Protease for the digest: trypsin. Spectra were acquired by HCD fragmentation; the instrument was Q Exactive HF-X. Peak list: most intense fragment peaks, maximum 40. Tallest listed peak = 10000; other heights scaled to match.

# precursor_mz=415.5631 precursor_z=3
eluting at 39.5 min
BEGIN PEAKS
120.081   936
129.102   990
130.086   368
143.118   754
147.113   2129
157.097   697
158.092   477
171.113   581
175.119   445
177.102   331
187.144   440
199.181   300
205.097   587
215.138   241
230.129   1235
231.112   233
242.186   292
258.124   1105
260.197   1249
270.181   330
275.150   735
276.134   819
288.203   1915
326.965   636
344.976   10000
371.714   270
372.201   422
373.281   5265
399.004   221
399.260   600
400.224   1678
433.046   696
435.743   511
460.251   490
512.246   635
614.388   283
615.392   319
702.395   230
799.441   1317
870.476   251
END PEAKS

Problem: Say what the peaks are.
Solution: [(120.081, "imm(F)"), (143.118, "a2+"), (158.092, "y1-NH3+"), (171.113, "b2+"), (175.119, "y1+"), (276.134, "internal AGF"), (288.203, "y2+"), (400.224, "y6++"), (435.743, "y7++"), (460.251, "y4+"), (512.246, "internal PK(+114.04)GD"), (702.395, "y5+"), (799.441, "y6+"), (870.476, "y7+")]

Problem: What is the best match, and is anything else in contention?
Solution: {"VAGFAPK(+114.04)GDLR": "firm"}

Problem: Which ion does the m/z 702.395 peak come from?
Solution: The peak at m/z 702.395 is y5+: the last 5 residues (KGDLR), charge 1+.